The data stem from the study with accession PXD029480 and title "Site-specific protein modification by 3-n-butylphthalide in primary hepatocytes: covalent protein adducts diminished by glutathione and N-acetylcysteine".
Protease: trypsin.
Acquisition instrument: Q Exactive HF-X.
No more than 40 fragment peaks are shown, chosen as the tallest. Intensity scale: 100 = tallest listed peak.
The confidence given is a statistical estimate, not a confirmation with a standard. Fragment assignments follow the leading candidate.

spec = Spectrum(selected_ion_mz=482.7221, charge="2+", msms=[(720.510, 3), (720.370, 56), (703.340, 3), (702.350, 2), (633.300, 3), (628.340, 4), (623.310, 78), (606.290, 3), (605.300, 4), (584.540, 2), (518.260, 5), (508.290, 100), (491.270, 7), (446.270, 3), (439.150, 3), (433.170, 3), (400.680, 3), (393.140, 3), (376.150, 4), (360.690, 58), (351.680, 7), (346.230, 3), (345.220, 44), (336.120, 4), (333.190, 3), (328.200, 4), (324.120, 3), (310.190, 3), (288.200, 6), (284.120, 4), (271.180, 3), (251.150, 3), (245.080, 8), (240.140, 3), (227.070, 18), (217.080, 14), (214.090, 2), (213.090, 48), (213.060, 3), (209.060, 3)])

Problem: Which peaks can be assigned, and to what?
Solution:
| m/z | ion |
|---|---|
| 288.20 | y2 +LR |
| 345.22 | y3 +G |
| 508.29 | y4 +Y |
| 623.31 | y5 +D |
| 720.37 | y6 +P |
| 360.69 | y6(2+) |
| 245.08 | b2 +ED |
| 271.18 | y2-17 |
| 328.20 | y3-17 |
| 491.27 | y4-17 |
| 605.30 | y5-18 |
| 606.29 | y5-17 |
| 702.35 | y6-18 |
| 703.34 | y6-17 |
| 351.68 | y6-18(2+) |
| 227.07 | b2-18 |
| 324.12 | b3-18 |
| 439.15 | b4-18 |
| 217.08 | a2 |
| 336.12 | int DYG |
| 376.15 | int PDY |
| 433.17 | int PDYG |

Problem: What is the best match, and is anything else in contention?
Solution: EDPDYGLR [0.99]

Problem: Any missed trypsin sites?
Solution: None.

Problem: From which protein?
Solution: Catalase (Cat, P04762), residues 256 to 263 (not unique: other genes encoding it, 1).